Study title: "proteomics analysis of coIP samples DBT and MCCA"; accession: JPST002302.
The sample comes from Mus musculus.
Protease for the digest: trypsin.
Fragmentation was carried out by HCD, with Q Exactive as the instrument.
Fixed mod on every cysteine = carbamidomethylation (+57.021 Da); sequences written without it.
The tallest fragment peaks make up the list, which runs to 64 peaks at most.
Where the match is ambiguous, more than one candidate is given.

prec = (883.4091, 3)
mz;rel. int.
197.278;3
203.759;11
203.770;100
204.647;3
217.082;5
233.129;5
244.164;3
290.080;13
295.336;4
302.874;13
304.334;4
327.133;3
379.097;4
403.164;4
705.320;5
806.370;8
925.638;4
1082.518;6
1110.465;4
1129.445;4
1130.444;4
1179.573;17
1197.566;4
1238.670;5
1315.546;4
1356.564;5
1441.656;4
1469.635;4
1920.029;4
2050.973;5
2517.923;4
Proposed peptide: CELSSSVQTDINLPYLTMDASGPK with a sodium ion in place of a proton (+21.982 Da) (unlocalised)
Posterior probability: 40%
Next best: anything else, probability 60%
Interpreted peaks:
| m/z | ion |
|---|---|
| 244.164 | y2 |
| 290.080 | b2 |
| 403.164 | b3 |
| 705.320 | y7 |
| 806.370 | y8 |
| 1082.518 | y10 |
| 1129.445 | b10 |
| 1130.444 | b10 isotope |
| 1179.573 | y11 |
| 1356.564 | b12 |
| 1441.656 | a13 |
| 1469.635 | b13 |